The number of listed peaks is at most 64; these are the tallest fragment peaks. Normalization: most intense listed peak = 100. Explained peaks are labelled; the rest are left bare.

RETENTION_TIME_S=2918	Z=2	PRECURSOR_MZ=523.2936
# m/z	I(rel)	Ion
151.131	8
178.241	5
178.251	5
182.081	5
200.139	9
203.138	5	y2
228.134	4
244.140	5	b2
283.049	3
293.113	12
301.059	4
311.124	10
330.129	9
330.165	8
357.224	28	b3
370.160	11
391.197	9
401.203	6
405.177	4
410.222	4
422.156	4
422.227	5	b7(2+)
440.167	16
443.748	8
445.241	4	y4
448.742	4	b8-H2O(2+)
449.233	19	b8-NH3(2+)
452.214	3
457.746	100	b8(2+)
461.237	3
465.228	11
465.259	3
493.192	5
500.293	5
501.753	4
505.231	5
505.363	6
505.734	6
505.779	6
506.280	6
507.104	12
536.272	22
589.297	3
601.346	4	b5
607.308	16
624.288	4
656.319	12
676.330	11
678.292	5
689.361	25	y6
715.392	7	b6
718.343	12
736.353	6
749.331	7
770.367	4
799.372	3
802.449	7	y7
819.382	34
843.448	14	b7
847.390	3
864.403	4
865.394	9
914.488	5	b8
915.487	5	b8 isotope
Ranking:
1. SRIPFNQAL | firm, 99%
Molecular formula: C47H76N14O13
Precursor error: +1.0 ppm
Intensity explained: 39%
Bonds covered: 6 of 8
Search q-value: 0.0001
Taxon: Homo sapiens
Probably mixed in: SATYIAEEY [z=2] - 182.081 y1; 311.124 y2; 440.167 y3; 536.272 b5; 607.308 b6; 624.288 y5; 736.353 b7; 865.394 b8

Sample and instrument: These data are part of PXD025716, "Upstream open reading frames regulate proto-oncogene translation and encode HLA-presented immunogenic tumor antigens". The biological material was derived from Homo sapiens. The workflow contained no protease digestion step. Fragmentation used: CID.